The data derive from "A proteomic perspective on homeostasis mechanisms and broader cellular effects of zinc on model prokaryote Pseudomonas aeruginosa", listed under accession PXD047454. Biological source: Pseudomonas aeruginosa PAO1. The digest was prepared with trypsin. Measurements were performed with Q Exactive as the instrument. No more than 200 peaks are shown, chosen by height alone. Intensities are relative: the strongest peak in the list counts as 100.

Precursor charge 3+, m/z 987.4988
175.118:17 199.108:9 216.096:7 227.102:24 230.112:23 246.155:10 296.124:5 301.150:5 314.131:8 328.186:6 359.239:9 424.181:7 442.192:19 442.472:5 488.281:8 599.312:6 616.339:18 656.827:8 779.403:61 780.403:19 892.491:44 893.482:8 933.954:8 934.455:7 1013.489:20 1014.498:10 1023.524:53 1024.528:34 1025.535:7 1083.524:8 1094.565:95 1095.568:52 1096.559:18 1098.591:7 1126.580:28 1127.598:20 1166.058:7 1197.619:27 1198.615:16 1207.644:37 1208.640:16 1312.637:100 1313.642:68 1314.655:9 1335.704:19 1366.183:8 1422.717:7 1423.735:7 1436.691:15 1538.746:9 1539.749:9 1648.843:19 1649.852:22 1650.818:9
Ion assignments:
175.118: y(1) +R
246.155: y(2) +A
359.239: y(3) +I
488.281: y(4) +E
616.339: y(5) +Q
779.403: y(6) +Y
892.491: y(7) +L
1023.524: y(8) +M
1094.565: y(9) +A
1207.644: y(10) +L
1335.704: y(11) +Q
1648.843: y(14) +PES
1366.183: y(25)^2+
230.112: b(2) +TQ
301.150: b(3) +A
1013.489: b(10)
1126.580: b(11) +I
1197.619: b(12) +A
599.312: b(12)^2+
1312.637: b(13) +D
656.827: b(13)^2+
1538.746: b(15) +PE
933.954: b(18)^2+ +SQL
1098.591: a(11)
199.108: int(PT)
216.096: int(SQ)
227.102: int(PE)
296.124: int(PES-18)
314.131: int(PES)
442.192: int(PESQ)
780.403: y(6) iso1
934.455: b(18)^2+ iso1
1014.498: b(10) iso1
1024.528: y(8) iso1
1025.535: y(8) iso2
1095.568: y(9) iso1
1198.615: b(12) iso1
1208.640: y(10) iso1
1313.642: b(13) iso1
1314.655: b(13) iso2
1539.749: b(15) iso1
1649.852: y(14) iso1
Call: TQADSGRPTVIADPESQLAMLYQEIAR
How sure: confident
PTMs: none | Mass error: +1.2 ppm | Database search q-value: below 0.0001 | Protein: Iron-sulfur cluster carrier protein (PA3481, Q9HYC8) | Position in protein: 314-340 | Taxon: Pseudomonas aeruginosa | Observed mass: 2959.475 Da